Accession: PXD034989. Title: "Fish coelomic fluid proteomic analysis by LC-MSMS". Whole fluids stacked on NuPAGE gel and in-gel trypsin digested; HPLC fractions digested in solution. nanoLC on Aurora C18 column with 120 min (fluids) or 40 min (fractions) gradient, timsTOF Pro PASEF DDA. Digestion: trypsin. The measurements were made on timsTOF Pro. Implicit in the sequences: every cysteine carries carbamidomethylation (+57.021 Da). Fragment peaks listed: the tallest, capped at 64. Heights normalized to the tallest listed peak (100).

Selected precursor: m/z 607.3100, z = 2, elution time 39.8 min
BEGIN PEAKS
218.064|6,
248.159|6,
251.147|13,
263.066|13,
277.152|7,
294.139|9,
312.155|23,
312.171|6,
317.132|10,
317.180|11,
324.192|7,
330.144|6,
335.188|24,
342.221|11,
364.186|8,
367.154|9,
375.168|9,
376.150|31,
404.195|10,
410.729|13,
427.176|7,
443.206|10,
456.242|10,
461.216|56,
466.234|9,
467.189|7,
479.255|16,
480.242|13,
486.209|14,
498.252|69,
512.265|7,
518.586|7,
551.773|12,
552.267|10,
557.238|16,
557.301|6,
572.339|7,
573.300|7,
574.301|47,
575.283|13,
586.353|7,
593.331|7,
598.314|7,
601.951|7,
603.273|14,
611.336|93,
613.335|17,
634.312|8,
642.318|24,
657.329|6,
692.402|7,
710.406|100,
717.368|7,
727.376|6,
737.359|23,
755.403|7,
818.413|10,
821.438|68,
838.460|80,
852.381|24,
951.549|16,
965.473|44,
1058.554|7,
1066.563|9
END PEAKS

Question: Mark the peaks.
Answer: y(2) (248.16), y(3) (335.19), y(4) (498.25), y(5) (611.34), y(6) (710.41), y(7) (838.46), y(8) (951.55), y(9) (1066.56), b(2) (263.07), b(3) (376.15), b(5) (603.27), y(3)-H2O (317.18), y(4)-H2O (480.24), y(5)-H2O (593.33), y(6)-H2O (692.40), y(7)-NH3 (821.44), y(7)-H2O 2+ (410.73), b(3)-CH4SO (312.16), b(4)-H2O (486.21), a(5) (575.28), precursor-H2O 2+ (598.31), internal IY (277.15), internal IYS (364.19), internal DIQV (456.24)

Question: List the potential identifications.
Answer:
1) M(ox)DIQVIYSTK [0.99]

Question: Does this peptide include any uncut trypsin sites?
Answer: None were missed.

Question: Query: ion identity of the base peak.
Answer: The identity of the m/z 710.406 peak is y(6): the last 6 residues (VIYSTK), charge 1+.